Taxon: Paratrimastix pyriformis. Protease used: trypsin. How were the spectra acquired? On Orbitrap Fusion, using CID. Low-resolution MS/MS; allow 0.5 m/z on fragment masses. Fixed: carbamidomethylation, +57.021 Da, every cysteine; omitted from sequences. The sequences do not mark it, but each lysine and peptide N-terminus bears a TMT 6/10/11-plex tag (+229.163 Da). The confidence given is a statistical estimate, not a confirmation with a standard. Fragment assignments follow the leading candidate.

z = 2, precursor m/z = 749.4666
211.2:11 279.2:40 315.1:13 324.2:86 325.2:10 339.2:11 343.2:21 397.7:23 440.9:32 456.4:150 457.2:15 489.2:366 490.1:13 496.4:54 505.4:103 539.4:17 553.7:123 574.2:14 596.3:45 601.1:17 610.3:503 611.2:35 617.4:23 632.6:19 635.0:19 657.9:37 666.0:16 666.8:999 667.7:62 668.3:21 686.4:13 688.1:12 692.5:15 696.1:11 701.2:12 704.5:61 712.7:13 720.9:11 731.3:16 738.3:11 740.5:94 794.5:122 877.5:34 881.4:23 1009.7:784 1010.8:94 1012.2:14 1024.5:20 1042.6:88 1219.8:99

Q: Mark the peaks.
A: y2 279.2; b1 343.2; b2 456.4; y4 489.2; y4 isotope 490.1; y5 617.4; y6 704.5; p-18^2 740.5; b5 794.5; b7 1009.7; b7 isotope 1010.8; y9 1042.6; b9 1219.8

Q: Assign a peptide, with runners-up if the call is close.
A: LLPLQSQPILF (99%)

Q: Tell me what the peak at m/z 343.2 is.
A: m/z 343.2 is labelled b1, which refers to the first residue (L), charge 1+.

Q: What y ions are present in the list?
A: y2, y4, y5, y6 and y9.